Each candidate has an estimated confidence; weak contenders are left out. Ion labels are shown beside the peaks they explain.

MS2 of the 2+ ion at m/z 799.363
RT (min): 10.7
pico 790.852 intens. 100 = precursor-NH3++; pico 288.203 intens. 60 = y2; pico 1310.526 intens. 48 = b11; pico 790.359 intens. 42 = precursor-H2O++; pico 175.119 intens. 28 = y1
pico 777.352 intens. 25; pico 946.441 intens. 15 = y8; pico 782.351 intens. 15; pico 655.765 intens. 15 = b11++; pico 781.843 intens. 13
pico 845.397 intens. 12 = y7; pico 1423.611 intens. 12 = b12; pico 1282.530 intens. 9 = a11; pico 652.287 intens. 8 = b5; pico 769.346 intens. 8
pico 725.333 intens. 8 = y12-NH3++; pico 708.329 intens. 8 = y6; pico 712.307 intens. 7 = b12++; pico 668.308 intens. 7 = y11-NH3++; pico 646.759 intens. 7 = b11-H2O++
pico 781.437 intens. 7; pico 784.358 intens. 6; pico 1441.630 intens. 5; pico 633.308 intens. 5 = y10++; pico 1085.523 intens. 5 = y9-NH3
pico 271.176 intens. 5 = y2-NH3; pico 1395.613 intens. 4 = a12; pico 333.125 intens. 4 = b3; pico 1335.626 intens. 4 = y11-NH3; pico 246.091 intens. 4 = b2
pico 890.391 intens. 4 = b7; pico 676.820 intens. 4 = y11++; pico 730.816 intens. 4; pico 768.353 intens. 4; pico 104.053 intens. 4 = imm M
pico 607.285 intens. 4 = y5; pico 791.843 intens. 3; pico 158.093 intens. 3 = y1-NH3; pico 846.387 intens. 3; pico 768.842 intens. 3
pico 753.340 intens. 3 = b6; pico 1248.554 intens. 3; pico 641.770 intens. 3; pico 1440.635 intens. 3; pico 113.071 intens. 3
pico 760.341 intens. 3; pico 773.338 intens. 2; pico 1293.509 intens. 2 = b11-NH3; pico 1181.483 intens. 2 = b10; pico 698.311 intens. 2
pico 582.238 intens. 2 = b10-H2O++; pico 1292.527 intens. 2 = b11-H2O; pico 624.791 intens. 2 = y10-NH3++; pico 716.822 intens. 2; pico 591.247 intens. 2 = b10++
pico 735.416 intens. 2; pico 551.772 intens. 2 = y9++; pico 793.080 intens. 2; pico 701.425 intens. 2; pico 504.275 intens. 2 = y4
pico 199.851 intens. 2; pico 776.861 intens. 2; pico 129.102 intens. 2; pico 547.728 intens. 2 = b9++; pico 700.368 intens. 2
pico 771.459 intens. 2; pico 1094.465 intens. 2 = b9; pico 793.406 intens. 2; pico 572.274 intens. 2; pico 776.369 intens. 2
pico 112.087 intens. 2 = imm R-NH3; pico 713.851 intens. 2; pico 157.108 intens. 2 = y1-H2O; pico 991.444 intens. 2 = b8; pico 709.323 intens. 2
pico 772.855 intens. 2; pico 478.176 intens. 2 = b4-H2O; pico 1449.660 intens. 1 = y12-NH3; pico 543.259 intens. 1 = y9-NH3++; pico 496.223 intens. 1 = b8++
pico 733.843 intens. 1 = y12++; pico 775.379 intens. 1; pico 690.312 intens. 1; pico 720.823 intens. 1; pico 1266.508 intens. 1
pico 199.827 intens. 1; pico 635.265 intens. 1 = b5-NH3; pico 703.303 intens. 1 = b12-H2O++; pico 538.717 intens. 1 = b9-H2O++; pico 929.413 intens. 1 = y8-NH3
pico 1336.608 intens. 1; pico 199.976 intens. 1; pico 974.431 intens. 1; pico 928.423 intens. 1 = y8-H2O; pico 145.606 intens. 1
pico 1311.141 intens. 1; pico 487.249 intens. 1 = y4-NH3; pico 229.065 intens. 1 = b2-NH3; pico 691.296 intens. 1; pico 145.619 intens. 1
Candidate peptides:
#1 MNSYRTHTCSELR (confidence 99%)
PTMs: none
Monoisotopic mass: 1596.7137 Da
Matched intensity: 76%
Taxon: Akkermansia muciniphila
Measured neutral mass: 1596.711 Da
Residues whose order the peaks leave open: none

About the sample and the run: Taxon: Akkermansia muciniphila ATCC BAA-835. The digest was prepared with trypsin. Acquisition: HCD on Orbitrap Exploris 480.